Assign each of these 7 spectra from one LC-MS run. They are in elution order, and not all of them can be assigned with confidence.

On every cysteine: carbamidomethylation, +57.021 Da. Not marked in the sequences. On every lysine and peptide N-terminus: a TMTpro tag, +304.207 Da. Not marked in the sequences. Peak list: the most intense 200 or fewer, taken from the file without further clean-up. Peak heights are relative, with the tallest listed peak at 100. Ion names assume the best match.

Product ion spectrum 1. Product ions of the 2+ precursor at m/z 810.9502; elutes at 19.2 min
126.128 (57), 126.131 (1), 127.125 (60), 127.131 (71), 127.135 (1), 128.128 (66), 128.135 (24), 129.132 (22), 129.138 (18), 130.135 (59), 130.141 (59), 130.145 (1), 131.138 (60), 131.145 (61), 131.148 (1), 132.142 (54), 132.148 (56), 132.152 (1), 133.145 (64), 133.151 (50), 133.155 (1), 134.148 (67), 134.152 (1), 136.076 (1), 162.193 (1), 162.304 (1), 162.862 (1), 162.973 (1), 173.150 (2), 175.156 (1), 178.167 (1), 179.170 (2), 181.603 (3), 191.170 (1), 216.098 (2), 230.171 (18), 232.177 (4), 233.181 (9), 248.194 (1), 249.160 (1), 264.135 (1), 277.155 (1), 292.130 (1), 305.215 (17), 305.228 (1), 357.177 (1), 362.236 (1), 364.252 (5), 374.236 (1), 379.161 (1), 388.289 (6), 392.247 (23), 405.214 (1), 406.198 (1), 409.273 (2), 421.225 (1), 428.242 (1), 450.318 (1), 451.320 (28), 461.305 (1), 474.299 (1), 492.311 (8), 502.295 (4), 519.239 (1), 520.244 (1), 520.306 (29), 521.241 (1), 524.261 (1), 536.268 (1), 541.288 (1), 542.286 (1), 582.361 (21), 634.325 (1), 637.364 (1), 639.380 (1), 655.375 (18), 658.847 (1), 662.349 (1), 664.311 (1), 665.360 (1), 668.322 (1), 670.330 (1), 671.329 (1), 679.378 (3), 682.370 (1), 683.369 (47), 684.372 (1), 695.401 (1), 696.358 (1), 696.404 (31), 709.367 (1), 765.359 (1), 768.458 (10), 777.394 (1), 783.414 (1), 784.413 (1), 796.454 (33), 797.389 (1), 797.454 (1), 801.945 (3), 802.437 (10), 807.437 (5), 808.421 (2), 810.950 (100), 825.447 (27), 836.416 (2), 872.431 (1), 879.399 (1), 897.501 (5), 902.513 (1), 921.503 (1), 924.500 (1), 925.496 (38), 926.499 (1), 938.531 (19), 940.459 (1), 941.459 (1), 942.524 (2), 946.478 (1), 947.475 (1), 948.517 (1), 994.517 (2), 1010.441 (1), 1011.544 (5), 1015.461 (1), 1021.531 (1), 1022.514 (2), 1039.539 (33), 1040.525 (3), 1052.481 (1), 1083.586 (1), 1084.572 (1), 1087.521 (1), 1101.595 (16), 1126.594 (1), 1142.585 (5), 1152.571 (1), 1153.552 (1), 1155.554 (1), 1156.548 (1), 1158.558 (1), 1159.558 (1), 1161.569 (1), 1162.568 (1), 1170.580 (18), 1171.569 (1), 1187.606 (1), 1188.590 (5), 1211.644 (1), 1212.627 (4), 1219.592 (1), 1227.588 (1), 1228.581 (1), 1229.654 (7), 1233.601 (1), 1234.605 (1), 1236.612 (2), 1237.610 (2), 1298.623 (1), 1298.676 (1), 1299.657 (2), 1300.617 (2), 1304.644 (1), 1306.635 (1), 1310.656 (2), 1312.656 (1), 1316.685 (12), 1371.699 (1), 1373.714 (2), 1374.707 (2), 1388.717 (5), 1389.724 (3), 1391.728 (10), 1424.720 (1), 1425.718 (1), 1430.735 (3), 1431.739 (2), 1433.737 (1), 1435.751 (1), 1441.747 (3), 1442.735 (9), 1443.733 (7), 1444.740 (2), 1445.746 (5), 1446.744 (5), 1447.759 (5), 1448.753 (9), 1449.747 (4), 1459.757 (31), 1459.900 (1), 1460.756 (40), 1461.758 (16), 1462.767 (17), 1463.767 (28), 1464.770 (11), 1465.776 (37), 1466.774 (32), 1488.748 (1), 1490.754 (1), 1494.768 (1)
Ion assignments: y1 +K (451.32) | y2 +M (582.36) | y3 +N (696.40) | y4 +E (825.45) | y5 +L (938.53) | y6 +Y (1101.60) | y7 +Q (1229.65) | b1 +S (392.25) | b2 +Q (520.31) | b3 +Y (683.37) | b4 +L (796.45) | b5 +E (925.50) | b6 +N (1039.54) | b7 +M (1170.58) | y3-17 (679.38) | y4-18 (807.44) | y4-17 (808.42) | y5-17 (921.50) | y6-18 (1083.59) | y6-17 (1084.57) | y7-18 (1211.64) | y7-17 (1212.63) | b2-18 (502.30) | b3-18 (665.36) | b6-18 (1021.53) | b6-17 (1022.51) | b7-18 (1152.57) | b7-17 (1153.55) | a1 (364.25) | a2 (492.31) | a3 (655.38) | a4 (768.46) | a5 (897.50) | a6 (1011.54) | a7 (1142.59) | prec-18^2+ (801.95) | prec-17^2+ (802.44) | prec^2+ (810.95) | internal-YL-28 (249.16) | internal-QY-28 (264.14) | internal-YL (277.16) | internal-QY (292.13) | internal-LEN (357.18) | internal-QYL (405.21) | internal-YLE (406.20) | internal-YLEN (520.24) | imm. Y (136.08) | cleaved tag (305.22) | tag reporter (126.13) | tag reporter (126.13) | tag reporter (127.13) | tag reporter (127.13) | tag reporter (127.14) | tag reporter (128.13) | tag reporter (128.14) | tag reporter (129.13) | tag reporter (129.14) | tag reporter (130.14) | tag reporter (130.14) | tag reporter (130.15) | tag reporter (131.14) | tag reporter (131.15) | tag reporter (131.15) | tag reporter (132.14) | tag reporter (132.15) | tag reporter (132.15) | tag reporter (133.15) | tag reporter (133.15) | tag reporter (133.16) | tag reporter (134.15) | tag reporter (134.15) | b3 isotope (684.37) | b4 isotope (797.45) | b5 isotope (926.50)
Best candidate: SQYLENMK, probability 99%

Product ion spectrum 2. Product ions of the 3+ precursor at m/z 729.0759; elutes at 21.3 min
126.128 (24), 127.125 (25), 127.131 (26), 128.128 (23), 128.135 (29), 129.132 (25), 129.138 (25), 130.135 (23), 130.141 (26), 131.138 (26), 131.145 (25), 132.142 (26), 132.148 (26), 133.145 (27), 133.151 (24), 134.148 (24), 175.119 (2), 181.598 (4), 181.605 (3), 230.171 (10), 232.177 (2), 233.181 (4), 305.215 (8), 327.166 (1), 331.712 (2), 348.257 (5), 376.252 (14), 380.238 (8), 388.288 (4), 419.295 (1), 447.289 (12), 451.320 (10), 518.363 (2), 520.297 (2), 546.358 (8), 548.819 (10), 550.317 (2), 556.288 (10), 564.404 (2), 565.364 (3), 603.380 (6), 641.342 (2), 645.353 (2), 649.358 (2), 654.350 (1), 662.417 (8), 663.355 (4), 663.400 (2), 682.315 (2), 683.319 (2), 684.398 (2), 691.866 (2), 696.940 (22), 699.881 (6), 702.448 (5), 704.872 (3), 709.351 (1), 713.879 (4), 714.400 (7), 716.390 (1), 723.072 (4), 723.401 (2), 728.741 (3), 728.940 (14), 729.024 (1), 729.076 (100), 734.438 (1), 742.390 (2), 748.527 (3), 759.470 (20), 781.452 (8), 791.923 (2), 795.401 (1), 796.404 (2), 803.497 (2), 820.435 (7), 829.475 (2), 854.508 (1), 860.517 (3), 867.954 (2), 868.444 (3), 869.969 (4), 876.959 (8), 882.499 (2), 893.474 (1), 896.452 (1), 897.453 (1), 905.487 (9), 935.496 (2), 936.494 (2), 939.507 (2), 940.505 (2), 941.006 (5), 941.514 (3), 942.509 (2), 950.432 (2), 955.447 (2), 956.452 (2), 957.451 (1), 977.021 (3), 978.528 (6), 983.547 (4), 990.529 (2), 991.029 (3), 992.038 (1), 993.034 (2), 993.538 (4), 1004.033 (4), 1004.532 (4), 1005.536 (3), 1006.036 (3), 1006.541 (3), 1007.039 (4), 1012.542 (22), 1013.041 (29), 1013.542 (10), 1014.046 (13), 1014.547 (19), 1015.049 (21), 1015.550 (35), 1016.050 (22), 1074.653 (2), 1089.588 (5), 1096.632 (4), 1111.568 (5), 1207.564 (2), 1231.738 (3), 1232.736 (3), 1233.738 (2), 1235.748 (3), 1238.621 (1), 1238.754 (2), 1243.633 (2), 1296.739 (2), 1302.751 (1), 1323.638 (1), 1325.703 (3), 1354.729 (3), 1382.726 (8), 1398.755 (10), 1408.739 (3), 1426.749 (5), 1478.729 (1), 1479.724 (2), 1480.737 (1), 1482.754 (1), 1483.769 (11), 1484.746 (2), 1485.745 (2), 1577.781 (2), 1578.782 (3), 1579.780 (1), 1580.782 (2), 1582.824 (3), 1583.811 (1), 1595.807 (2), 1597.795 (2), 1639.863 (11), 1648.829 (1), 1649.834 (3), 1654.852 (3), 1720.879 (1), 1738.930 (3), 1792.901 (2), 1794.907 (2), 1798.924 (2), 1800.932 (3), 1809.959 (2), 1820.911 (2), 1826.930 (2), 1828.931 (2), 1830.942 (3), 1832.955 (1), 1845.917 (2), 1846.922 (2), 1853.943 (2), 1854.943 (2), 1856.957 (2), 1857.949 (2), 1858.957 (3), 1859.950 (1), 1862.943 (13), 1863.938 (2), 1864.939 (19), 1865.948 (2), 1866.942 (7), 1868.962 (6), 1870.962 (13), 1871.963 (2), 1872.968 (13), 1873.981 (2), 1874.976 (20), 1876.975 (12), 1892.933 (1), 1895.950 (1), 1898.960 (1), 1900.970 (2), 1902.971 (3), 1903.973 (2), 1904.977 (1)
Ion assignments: no ion series assigned
Best candidate: unidentified

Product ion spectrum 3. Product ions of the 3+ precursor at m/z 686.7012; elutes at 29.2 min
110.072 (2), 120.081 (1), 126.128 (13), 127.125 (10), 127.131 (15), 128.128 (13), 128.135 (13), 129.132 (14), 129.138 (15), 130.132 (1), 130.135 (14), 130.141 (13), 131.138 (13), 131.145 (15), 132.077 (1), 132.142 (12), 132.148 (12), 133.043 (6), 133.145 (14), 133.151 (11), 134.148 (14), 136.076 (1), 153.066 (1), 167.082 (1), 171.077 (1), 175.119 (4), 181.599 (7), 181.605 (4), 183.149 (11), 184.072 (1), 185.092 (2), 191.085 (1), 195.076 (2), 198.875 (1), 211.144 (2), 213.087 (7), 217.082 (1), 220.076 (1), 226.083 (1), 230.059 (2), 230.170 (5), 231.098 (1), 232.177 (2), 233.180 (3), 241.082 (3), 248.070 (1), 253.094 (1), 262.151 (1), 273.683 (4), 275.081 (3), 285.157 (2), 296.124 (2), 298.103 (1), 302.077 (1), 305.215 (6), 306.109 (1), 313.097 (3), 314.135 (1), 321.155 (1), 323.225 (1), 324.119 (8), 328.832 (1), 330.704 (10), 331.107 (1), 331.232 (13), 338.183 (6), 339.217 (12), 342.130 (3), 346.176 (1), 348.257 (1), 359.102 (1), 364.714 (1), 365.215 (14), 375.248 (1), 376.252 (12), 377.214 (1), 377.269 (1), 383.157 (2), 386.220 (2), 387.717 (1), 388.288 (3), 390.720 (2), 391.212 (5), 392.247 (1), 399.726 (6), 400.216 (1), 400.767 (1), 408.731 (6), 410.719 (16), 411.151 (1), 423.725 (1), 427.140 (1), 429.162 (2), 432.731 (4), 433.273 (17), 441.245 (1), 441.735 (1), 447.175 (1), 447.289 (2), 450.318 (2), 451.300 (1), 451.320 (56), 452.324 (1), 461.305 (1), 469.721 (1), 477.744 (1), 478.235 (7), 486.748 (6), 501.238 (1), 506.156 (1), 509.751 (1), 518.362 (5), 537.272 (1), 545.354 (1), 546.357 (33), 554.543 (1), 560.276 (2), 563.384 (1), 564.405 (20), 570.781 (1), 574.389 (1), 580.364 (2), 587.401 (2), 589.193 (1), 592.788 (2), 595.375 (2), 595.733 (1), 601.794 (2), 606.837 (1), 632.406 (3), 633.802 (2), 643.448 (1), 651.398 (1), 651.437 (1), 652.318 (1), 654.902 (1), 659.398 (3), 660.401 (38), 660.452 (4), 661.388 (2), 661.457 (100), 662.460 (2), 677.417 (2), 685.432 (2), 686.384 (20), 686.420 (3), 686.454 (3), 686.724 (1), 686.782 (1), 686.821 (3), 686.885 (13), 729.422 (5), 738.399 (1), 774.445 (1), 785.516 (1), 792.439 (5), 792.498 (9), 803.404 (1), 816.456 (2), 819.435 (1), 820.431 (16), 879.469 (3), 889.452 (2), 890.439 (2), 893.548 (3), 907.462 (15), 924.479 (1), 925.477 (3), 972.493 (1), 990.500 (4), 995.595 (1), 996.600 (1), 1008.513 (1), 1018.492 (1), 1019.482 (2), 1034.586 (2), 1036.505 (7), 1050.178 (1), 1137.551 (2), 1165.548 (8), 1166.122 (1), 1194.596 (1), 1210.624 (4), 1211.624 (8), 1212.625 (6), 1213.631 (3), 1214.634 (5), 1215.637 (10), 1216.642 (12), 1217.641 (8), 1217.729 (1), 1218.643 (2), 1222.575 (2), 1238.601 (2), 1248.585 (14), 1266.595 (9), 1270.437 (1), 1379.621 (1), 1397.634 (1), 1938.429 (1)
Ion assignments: y1 +K (451.32) | y2 +I (564.41) | y3 +P (661.46) | y3^2+ (331.23) | y4 +M (792.50) | y5 +T (893.55) | b1 +A (376.25) | b2 +G (433.27) | b3 +L (546.36) | b4 +N (660.40) | b5 +C (820.43) | b6 +S (907.46) | b7 +T(fo) (1036.51) | b8 +E (1165.55) | b9 +T (1266.60) | b10 +M (1397.63) | y3-18 (643.45) | b5-17 (803.40) | b6-18 (889.45) | b6-17 (890.44) | b7-18 (1018.49) | b7-17 (1019.48) | b9-18 (1248.59) | b10-18 (1379.62) | a1 (348.26) | a3 (518.36) | a4 (632.41) | a5 (792.44) | a6 (879.47) | a7 (1008.51) | a8 (1137.55) | a9 (1238.60) | internal-PI-28 (183.15) | internal-PI (211.14) | internal-ET-18 (213.09) | internal-ST(fo) (217.08) | internal-CS-28 (220.08) | internal-CS-18 (230.06) | internal-ET (231.10) | internal-CS (248.07) | internal-NC (275.08) | internal-GLN (285.16) | internal-ST(fo)ET (447.18) | internal-CST(fo)E (506.16) | imm. C(cam) (133.04) | cleaved tag (305.22) | tag reporter (126.13) | tag reporter (127.13) | tag reporter (127.13) | tag reporter (128.13) | tag reporter (128.14) | tag reporter (129.13) | tag reporter (129.14) | tag reporter (130.13) | tag reporter (130.14) | tag reporter (130.14) | tag reporter (131.14) | tag reporter (131.15) | tag reporter (132.14) | tag reporter (132.15) | tag reporter (133.15) | tag reporter (133.15) | tag reporter (134.15) | y1 isotope (452.32) | y3 isotope (662.46)
Best candidate: AGLNCST(fo)ETMPIK, probability 90%

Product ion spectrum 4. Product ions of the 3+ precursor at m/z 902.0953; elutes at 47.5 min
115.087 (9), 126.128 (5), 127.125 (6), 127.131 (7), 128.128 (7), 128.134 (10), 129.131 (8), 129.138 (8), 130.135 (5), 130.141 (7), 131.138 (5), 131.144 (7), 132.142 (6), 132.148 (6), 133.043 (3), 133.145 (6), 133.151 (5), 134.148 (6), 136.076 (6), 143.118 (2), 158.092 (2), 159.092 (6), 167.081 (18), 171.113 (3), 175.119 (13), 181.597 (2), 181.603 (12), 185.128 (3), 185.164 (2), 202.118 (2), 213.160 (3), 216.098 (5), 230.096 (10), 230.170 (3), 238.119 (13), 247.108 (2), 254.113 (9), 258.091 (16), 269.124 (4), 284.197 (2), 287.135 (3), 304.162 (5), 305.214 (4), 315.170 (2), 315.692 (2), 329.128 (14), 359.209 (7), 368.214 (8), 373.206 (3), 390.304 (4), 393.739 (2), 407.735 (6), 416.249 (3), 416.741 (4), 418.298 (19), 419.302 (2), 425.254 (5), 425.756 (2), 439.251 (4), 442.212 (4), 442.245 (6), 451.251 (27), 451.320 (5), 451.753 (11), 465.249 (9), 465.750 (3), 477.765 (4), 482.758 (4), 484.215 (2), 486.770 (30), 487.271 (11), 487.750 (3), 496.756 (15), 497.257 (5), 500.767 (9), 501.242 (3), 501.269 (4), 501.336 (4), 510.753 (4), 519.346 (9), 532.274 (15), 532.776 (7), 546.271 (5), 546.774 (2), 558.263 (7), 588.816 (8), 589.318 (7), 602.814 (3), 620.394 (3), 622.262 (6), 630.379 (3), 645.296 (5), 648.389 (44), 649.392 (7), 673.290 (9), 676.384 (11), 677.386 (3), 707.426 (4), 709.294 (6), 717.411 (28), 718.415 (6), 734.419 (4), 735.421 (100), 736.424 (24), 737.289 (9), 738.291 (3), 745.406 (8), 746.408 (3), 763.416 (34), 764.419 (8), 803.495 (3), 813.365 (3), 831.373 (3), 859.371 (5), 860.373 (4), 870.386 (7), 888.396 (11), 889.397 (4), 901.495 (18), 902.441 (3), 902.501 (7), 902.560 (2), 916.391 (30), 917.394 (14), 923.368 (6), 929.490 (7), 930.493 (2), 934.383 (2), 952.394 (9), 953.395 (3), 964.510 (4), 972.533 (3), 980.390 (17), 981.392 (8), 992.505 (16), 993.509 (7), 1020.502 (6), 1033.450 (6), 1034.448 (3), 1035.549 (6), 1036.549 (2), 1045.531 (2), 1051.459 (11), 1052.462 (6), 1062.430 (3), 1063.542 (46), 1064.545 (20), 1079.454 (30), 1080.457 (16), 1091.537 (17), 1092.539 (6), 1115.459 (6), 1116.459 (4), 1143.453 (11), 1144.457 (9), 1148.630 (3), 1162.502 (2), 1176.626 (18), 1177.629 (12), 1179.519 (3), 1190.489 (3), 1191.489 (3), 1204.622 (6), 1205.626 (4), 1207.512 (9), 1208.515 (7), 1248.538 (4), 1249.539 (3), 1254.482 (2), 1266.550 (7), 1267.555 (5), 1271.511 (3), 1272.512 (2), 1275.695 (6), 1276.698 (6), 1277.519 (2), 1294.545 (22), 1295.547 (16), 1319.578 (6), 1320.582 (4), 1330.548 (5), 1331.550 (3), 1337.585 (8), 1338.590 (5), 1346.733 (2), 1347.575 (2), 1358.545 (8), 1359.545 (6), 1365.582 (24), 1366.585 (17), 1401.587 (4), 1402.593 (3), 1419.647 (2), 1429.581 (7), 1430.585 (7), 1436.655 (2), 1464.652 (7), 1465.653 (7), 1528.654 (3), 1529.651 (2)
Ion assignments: y1 +R (175.12) | y2 +E (304.16) | y5 +GNM(ox) (622.26) | y6 +S(fo) (737.29) | y7 +W (923.37) | y8 +G (980.39) | y9 +Y (1143.45) | y10 +Q (1271.51) | y11 +S (1358.55) | y12 +A (1429.58) | y13 +V (1528.65) | b1 +L (418.30) | b2 +T (519.35) | b3 +E (648.39) | b4 +S (735.42) | b6 +PC (992.51) | b7 +A (1063.54) | b8 +L (1176.63) | b9 +V (1275.70) | b10 +A (1346.73) | y1-17 (158.09) | y2-17 (287.14) | y4-64 (501.24) | y5-64 (558.26) | y6-64 (673.29) | y7-64 (859.37) | y8-64 (916.39) | y9-64 (1079.45) | y10-64 (1207.51) | y10-17 (1254.48) | y11-64 (1294.55) | y12-64 (1365.58) | y13-64 (1464.65) | b2-18 (501.34) | b3-18 (630.38) | b4-18 (717.41) | b7-18 (1045.53) | a1 (390.30) | a3 (620.39) | a4 (707.43) | a6 (964.51) | a7 (1035.55) | a8 (1148.63) | internal-ALV (284.20) | internal-PCA (329.13) | internal-PCAL (442.21) | imm. C(cam) (133.04) | imm. Y (136.08) | imm. W (159.09) | cleaved tag (305.21) | tag reporter (126.13) | tag reporter (127.13) | tag reporter (127.13) | tag reporter (128.13) | tag reporter (128.13) | tag reporter (129.13) | tag reporter (129.14) | tag reporter (130.14) | tag reporter (130.14) | tag reporter (131.14) | tag reporter (131.14) | tag reporter (132.14) | tag reporter (132.15) | tag reporter (133.15) | tag reporter (133.15) | tag reporter (134.15) | b1 isotope (419.30) | b3 isotope (649.39) | b4-18 isotope (718.42) | b4 isotope (736.42) | y6 isotope (738.29) | y7-64 isotope (860.37) | y8-64 isotope (917.39) | y8 isotope (981.39) | b6 isotope (993.51) | a7 isotope (1036.55) | b7 isotope (1064.55) | y9-64 isotope (1080.46) | y9 isotope (1144.46) | b8 isotope (1177.63) | y10-64 isotope (1208.52) | y10 isotope (1272.51) | b9 isotope (1276.70) | y11-64 isotope (1295.55) | y11 isotope (1359.55) | y12-64 isotope (1366.59) | y12 isotope (1430.59) | y13-64 isotope (1465.65) | y13 isotope (1529.65)
Best candidate: LTESPCALVASQYGWS(fo)GNM(ox)ER, probability 85%

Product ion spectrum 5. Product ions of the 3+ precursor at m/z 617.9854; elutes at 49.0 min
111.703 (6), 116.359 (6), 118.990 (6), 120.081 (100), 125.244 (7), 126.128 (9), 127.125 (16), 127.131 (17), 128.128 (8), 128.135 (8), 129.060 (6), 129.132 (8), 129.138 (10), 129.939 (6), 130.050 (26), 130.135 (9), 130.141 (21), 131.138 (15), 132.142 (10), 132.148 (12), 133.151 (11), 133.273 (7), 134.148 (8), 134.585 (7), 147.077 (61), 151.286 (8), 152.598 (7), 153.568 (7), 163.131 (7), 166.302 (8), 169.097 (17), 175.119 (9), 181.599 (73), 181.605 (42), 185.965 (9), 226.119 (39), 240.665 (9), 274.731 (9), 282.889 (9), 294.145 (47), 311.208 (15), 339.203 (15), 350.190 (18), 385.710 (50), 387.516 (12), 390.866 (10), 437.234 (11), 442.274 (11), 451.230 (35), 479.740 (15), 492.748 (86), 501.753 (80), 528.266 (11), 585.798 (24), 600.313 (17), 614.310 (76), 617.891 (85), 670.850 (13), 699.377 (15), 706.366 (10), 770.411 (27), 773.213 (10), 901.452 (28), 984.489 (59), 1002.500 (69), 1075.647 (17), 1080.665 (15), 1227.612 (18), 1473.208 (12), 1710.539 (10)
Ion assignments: y1 +Q (147.08) | y2 +F (294.15) | b1 +H (442.27) | b3 +QE (699.38) | b3^2+ (350.19) | b4 +A (770.41) | b4^2+ (385.71) | b5 +M (901.45) | b5^2+ (451.23) | b6 +T (1002.50) | b6^2+ (501.75) | b8^2+ +PA (585.80) | b9 +G (1227.61) | b9^2+ (614.31) | b10^2+ +L (670.85) | b11^2+ +A (706.37) | b6-18 (984.49) | b6-18^2+ (492.75) | internal-PA (169.10) | internal-PAG (226.12) | internal-PAGL (339.20) | imm. F (120.08) | tag reporter (126.13) | tag reporter (127.13) | tag reporter (127.13) | tag reporter (128.13) | tag reporter (128.14) | tag reporter (129.13) | tag reporter (129.14) | tag reporter (130.14) | tag reporter (130.14) | tag reporter (131.14) | tag reporter (132.14) | tag reporter (132.15) | tag reporter (133.15) | tag reporter (134.15)
Best candidate: HQEAMTPAGLAFFQ, probability 99%

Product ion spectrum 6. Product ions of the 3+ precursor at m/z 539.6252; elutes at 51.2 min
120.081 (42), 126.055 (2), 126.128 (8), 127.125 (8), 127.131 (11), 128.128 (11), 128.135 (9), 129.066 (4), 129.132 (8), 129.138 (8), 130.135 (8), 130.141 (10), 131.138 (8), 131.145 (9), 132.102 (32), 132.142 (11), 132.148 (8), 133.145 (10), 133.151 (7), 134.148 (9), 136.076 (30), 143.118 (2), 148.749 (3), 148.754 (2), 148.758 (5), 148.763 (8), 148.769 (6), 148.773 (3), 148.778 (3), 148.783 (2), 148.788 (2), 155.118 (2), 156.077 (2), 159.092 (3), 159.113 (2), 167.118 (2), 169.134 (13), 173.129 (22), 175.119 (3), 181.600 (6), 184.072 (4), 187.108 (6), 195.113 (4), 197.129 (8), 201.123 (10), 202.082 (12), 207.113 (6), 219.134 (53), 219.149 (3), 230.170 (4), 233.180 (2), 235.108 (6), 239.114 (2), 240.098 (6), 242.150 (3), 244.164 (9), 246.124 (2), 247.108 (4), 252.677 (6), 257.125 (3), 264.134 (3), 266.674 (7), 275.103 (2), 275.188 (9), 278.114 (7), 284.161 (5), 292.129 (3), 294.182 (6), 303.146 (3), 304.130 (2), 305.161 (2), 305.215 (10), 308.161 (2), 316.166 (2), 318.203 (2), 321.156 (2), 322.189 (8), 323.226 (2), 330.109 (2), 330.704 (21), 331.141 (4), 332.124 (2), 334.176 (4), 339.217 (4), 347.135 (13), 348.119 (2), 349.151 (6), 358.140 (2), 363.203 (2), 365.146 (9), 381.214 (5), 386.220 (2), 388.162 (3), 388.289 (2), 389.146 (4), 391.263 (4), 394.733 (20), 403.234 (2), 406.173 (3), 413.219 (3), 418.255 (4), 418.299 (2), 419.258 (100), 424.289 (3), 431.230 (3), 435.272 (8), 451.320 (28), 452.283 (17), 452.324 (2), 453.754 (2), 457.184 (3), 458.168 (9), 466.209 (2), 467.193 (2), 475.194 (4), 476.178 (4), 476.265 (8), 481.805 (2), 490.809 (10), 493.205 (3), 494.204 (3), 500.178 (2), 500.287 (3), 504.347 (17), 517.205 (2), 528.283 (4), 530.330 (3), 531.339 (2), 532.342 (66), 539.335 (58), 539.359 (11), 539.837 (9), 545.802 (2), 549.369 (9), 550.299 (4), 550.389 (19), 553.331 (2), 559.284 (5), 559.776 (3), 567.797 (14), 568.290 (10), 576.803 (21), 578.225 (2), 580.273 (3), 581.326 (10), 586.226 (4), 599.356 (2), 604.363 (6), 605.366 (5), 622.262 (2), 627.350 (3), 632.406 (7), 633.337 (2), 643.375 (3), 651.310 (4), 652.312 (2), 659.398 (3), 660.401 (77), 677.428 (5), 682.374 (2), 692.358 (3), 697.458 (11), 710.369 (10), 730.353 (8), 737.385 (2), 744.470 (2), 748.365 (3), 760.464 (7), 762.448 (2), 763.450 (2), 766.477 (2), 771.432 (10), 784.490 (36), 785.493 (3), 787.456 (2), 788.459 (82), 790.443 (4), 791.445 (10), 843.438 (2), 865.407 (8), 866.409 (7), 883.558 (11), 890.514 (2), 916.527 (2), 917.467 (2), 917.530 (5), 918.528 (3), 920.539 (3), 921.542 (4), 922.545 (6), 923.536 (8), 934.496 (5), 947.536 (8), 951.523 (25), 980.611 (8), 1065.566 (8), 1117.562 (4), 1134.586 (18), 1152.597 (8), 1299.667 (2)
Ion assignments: y2 +SL (219.13) | y3 +V (318.20) | b1 +N (419.26) | b2 +I (532.34) | b3 +Q (660.40) | b4 +Q (788.46) | b5 +Y (951.52) | b6 +N (1065.57) | b7 +S (1152.60) | b8 +F (1299.67) | y2-18 (201.12) | b3-17 (643.38) | b4-17 (771.43) | b5-17 (934.50) | b7-18 (1134.59) | a1 (391.26) | a2 (504.35) | a3 (632.41) | a4 (760.46) | internal-VS-28 (159.11) | internal-NS-18 (184.07) | internal-VS (187.11) | internal-NS (202.08) | internal-SF-28 (207.11) | internal-SF (235.11) | internal-IQ (242.15) | internal-QQ (257.13) | internal-QY-28 (264.13) | internal-YN (278.11) | internal-QY (292.13) | internal-SFV-18 (316.17) | internal-NSF-18 (331.14) | internal-SFV (334.18) | internal-YNS-18 (347.14) | internal-NSF (349.15) | internal-YNS (365.15) | internal-QYN (406.17) | internal-QYNS (493.21) | imm. F (120.08) | imm. Y (136.08) | cleaved tag (305.22) | tag reporter (126.13) | tag reporter (127.13) | tag reporter (127.13) | tag reporter (128.13) | tag reporter (128.14) | tag reporter (129.13) | tag reporter (129.14) | tag reporter (130.14) | tag reporter (130.14) | tag reporter (131.14) | tag reporter (131.15) | tag reporter (132.14) | tag reporter (132.15) | tag reporter (133.15) | tag reporter (133.15) | tag reporter (134.15)
Best candidate: NIQQYNSFVSL, probability 99%

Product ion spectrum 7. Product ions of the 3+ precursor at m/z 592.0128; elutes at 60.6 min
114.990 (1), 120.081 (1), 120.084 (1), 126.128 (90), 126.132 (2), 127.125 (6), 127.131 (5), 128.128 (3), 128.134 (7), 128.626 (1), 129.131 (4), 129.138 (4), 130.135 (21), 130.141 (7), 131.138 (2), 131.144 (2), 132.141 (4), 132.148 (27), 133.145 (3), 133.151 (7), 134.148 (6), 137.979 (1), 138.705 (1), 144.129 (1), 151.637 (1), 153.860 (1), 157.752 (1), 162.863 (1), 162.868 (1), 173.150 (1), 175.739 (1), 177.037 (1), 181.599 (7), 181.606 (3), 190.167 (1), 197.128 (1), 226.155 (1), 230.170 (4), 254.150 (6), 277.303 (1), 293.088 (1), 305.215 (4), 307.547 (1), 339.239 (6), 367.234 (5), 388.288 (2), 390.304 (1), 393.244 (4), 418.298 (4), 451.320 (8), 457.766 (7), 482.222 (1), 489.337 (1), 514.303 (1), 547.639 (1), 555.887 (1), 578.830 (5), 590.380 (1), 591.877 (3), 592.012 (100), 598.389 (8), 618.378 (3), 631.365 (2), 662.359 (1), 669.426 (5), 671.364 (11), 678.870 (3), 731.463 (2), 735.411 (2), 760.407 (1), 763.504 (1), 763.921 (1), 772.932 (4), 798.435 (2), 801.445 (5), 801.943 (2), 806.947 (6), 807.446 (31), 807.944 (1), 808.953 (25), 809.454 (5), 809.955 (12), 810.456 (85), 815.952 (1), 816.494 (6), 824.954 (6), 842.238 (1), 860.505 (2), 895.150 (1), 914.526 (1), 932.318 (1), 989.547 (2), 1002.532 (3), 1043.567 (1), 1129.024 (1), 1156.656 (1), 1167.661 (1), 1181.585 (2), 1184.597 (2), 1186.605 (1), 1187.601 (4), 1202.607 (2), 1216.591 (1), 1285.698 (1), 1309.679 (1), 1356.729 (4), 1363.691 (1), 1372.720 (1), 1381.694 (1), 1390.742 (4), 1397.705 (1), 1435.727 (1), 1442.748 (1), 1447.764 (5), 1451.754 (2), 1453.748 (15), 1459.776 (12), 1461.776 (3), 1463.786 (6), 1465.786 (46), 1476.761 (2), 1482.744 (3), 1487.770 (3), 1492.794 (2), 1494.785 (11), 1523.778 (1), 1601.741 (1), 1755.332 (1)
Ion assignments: y1 +K (451.32) | y4 +ALQ (763.50) | y5 +E(na) (914.53) | y5^2+ (457.77) | y6 +E (1043.57) | y7 +L (1156.66) | y7^2+ (578.83) | y8 +E (1285.70) | y9 +A (1356.73) | y9^2+ (678.87) | b1 +L (418.30) | b2 +A (489.34) | b3 +E (618.38) | b4 +L (731.46) | b5 +E (860.51) | a1 (390.30) | a3 (590.38) | prec^3+ (592.01) | cleaved tag (305.22) | tag reporter (126.13) | tag reporter (126.13) | tag reporter (127.13) | tag reporter (127.13) | tag reporter (128.13) | tag reporter (128.13) | tag reporter (129.13) | tag reporter (129.14) | tag reporter (130.14) | tag reporter (130.14) | tag reporter (131.14) | tag reporter (131.14) | tag reporter (132.14) | tag reporter (132.15) | tag reporter (133.15) | tag reporter (133.15) | tag reporter (134.15)
Best candidate: LAELEEALQK, carrying a sodium ion in place of a proton (+21.982 Da) at an undetermined site, probability 40%

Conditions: Sample from Mus musculus. Recorded for this sample: multiplex: pooled TMTpro-16plex channels of mixed experimental conditions. Cleaved with trypsin. These are HCD spectra acquired on Orbitrap Eclipse.